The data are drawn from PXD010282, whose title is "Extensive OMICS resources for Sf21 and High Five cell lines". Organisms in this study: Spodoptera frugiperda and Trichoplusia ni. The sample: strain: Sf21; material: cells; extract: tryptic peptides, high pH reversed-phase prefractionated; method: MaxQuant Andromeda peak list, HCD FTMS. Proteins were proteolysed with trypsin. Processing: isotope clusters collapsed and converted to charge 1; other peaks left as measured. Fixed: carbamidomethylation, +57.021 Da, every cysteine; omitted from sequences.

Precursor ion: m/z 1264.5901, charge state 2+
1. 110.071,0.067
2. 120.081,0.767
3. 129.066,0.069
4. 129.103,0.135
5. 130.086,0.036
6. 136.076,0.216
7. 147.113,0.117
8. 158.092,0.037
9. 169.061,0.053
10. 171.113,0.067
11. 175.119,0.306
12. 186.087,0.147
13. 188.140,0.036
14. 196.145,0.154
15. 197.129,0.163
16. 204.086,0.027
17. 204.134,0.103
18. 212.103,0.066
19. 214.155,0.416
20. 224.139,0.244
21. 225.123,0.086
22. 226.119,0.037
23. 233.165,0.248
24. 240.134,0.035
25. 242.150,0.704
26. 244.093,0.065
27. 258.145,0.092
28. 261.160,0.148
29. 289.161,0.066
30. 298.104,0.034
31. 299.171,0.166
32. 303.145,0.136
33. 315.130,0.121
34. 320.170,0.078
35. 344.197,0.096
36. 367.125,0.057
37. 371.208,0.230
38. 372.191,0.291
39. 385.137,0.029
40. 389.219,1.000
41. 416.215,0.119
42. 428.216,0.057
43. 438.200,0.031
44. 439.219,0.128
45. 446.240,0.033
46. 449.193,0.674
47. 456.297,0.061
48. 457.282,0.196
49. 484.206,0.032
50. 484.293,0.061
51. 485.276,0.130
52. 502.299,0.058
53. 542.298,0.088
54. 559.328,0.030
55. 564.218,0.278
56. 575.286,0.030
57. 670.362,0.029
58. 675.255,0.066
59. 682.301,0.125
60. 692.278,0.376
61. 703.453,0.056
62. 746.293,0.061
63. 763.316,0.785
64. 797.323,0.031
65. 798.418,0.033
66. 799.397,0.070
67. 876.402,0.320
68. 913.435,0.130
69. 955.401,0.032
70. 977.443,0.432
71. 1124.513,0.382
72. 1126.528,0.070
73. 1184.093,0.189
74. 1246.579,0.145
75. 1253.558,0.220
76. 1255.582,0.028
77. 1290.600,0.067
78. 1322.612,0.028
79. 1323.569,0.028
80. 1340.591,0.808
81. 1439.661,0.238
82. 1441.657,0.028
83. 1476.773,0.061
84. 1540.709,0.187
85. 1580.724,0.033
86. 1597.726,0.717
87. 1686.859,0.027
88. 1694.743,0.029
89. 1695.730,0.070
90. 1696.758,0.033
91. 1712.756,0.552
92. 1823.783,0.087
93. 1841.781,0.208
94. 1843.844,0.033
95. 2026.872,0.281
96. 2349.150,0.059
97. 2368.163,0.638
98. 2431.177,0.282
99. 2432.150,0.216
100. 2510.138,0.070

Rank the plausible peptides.
#1 QLFIGQEN[Deamidated]GTVSEFTLAQDCNR, 99%

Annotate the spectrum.
F immonium = 120.08; y1-NH3 = 158.09; int IG = 171.11; y1 = 175.12; int GQ = 186.09; a2 = 214.16; b2-H2O = 224.14; b2-NH3 = 225.12; int LF-CO = 233.17; int GTV-H2O = 240.13; b2 = 242.15; int QD = 244.09; int GTV = 258.15; int LF = 261.16; y2 = 289.16; int IGQ = 299.17; int GQE = 315.13; b3-H2O = 371.21; b3-NH3 = 372.19; b3 = 389.22; int IGQE = 428.22; int FIGQ = 446.24; y3 = 449.19; b4-H2O = 484.29; b4-NH3 = 485.28; b4 = 502.30; b5-NH3 = 542.30; b5 = 559.33; y4 = 564.22; b6-NH3 = 670.36; y5-NH3 = 675.26; y5 = 692.28; y6-NH3 = 746.29; y6 = 763.32; b7-H2O = 798.42; b7-NH3 = 799.40; y7 = 876.40; b8-H2O = 913.44; y8 = 977.44; y9 = 1124.51; y10 = 1253.56; prec-H2O^2 = 1255.58; y11-NH3 = 1323.57; y11 = 1340.59; y12 = 1439.66; y13 = 1540.71; y14 = 1597.73; y15-H2O = 1694.74; y15-NH3 = 1695.73; y15 = 1712.76; y16-H2O = 1823.78; y16 = 1841.78; y18 = 2026.87

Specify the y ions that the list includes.
y1, y2, y3, y4, y5, y6, y7, y8, y9, y10, y11, y12, y13, y14, y15, y16 and y18.

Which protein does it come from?
SFRICE_017831 (LOC118273340, A0A2H1VNR4, Spodoptera frugiperda), residues 90 to 111.

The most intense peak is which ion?
That peak, m/z 389.219, is b3: the first 3 residues (QLF), charge 1+.

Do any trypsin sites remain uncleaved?
None present.